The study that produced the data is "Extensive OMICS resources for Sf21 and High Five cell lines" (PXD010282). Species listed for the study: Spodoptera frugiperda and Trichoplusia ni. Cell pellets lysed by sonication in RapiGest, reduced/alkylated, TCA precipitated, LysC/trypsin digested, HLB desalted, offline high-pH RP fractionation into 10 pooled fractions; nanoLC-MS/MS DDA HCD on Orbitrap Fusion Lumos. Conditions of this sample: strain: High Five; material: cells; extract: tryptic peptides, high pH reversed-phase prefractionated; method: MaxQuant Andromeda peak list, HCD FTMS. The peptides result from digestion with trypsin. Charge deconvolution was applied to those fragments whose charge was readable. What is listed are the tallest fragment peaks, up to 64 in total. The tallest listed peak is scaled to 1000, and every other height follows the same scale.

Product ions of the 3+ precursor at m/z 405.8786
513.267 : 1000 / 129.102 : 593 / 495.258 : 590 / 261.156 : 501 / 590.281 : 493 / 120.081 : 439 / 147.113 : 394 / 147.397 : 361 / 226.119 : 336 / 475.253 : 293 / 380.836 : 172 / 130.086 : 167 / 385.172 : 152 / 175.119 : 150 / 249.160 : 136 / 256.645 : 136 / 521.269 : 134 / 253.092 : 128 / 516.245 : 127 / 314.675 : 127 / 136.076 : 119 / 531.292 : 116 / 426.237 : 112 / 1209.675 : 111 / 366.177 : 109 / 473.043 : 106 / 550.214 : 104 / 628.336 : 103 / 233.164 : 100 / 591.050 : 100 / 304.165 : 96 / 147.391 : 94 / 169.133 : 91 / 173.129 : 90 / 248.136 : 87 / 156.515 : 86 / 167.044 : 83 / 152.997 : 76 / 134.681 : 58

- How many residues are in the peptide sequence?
  Residue count: 11.

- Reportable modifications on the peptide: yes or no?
  No modifications to list.

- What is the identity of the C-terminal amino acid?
  Residue: lysine (K).

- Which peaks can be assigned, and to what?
  513.267: b5
129.102: y1-H2O
495.258: b5-H2O
261.156: y2
590.281: y5
147.113: y1
475.253: y4
130.086: y1-NH3
385.172: internal PEAS
426.237: b4
248.136: b5-H2O^2

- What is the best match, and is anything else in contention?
  KPEASLDDVNK (99%)

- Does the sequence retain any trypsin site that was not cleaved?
  Missed sites: 0.